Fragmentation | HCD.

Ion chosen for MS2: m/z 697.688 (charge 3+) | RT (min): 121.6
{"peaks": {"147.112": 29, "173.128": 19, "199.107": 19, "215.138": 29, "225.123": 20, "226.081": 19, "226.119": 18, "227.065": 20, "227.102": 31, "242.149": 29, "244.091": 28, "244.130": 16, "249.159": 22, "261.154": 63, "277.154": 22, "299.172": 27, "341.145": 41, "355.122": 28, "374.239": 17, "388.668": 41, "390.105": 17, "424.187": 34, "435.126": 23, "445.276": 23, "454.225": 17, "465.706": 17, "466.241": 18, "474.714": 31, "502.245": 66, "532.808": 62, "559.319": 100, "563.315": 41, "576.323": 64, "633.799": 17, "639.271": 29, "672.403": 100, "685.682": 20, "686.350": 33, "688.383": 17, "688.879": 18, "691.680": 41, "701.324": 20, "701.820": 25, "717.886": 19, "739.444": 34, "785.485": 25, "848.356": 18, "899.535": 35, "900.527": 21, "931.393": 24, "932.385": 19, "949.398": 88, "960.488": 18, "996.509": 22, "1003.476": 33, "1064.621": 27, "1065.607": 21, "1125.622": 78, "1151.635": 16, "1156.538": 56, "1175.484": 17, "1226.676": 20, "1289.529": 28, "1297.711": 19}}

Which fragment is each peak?
y1 +K 147.112 | y2 +N 261.154 | y3 +L 374.239 | y4 +A 445.276 | y5 +N 559.319 | y6 +I 672.403 | y7 +L 785.485 | y8 +N 899.535 | y10 +PE 1125.622 | y10(2+) 563.315 | y11 +T 1226.676 | y12 +A 1297.711 | y13(2+) +H 717.886 | b2 +QD 244.091 | y2-NH3 244.130 | b2-H2O 226.081 | b2-NH3 227.065 | b3-NH3 355.122 | b6-H2O 639.271 | b7-H2O(2+) 388.668 | b8-NH3 848.356 | b8-H2O(2+) 424.187 | b9-NH3 949.398 | b9-H2O(2+) 474.714 | b11-NH3 1175.484 | b12-NH3 1289.529 | b13-H2O(2+) 701.324 | b13-NH3(2+) 701.820 | precursor-H2O(3+) 691.680 | TP internal 199.107 | PE internal 227.102 | INA internal 299.172 | PEN internal 341.145 | PENL internal 454.225

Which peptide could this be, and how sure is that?
QDQEGVHATPENLINALNK (prob. 99%)

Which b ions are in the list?
b2.

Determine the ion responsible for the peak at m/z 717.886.
m/z 717.886 corresponds to y13(2+), i.e. the last 13 residues (HATPENLINALNK), charge 2+.

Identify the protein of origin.
THO complex subunit 1 (THOC1, Q96FV9), residues 621 to 639.